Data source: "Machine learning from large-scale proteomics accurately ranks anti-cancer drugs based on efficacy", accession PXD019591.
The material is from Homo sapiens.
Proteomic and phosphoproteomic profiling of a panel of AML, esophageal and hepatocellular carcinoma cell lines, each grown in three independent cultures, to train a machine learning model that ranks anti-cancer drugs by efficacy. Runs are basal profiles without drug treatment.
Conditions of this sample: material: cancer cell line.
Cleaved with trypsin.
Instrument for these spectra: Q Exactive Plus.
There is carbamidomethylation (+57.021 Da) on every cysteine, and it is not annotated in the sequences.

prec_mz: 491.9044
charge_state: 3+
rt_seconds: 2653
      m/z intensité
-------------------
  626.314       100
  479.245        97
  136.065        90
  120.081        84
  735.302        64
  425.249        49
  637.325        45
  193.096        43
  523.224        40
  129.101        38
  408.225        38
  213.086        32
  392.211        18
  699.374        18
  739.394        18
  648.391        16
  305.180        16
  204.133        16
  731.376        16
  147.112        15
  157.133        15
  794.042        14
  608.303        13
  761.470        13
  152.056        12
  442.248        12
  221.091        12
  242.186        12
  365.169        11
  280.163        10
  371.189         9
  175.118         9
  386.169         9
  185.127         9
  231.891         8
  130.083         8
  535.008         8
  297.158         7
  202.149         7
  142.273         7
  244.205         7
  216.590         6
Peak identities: 147.112 -> y1 | 204.133 -> y2 | 305.180 -> y3 | 392.211 -> y4 | 479.245 -> y5 | 626.314 -> y6 | 739.394 -> y7 | 242.186 -> b2 | 523.224 -> b4 | 735.302 -> b6 | 129.101 -> y1-18 | 130.083 -> y1-17 | 608.303 -> y6-18 | 425.249 -> b4-98 | 637.325 -> b6-98 | 213.086 -> int PD | 120.081 -> immonium F
Likeliest peptide: KLS(+79.97)NPDIFSSTGK
Assignment confidence: high
Competing matches: nothing close
Calculated monoisotopic mass: 1472.6912 Da; Mass error: +0.1 ppm; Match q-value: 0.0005; Source protein: Microtubule-associated serine/threonine-protein kinase 2 (MAST2, Q6P0Q8); Residues: 72-84; Protein's organism: Homo sapiens; Neutral mass: 1472.691 Da; Order taken from the database: K1-L2, S3-N4, P5-D6